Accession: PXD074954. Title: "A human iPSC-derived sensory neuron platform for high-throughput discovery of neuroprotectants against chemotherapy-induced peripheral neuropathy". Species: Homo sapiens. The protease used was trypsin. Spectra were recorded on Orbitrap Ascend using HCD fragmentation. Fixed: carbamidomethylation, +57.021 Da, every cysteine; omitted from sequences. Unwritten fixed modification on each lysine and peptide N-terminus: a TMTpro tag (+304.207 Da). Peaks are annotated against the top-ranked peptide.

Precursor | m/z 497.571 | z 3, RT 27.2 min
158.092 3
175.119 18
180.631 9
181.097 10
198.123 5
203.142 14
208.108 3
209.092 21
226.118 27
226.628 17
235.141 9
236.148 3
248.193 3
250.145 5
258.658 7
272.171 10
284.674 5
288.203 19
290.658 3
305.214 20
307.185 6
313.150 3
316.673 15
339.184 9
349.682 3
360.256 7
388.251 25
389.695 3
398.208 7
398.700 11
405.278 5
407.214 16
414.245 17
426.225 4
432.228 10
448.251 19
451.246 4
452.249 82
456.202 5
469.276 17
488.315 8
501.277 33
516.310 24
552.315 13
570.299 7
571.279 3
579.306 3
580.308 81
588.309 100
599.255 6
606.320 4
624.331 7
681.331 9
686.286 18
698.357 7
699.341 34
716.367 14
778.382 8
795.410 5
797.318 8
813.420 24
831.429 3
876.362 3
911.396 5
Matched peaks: {"175.119": "y1 +R", "288.203": "y2 +L", "599.255": "y5 +SGS(+79.97)", "686.286": "y6 +S", "911.396": "y8 +PQ", "456.202": "y8^2+", "452.249": "b1 +M(+15.99)", "580.308": "b2 +Q", "158.092": "y1-17", "414.245": "y4-98", "501.277": "y5-98", "588.309": "y6-98", "716.367": "y7-98", "797.318": "y7-17", "813.420": "y8-98", "407.214": "y8-98^2+", "516.310": "b2-64", "552.315": "a2", "198.123": "int QP-28", "226.118": "int QP", "313.150": "int PQS", "305.214": "whole tag"}
Putative peptide: M(+15.99)QPQSSGS(+79.97)LR, probability 95%
Modifications: oxidation on M1 and phosphorylation on S8
Formula: C51[13C]7H101N16[15N]2O23PS
Calculated monoisotopic mass: 1489.6921 Da
Cleavages seen: 6 of 9
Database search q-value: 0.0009
From protein: Bridge-like lipid transfer protein family member 1 (BLTP1, Q2LD37)
Location: 1798-1807
Organism: Homo sapiens
Observed mass: 1489.691 Da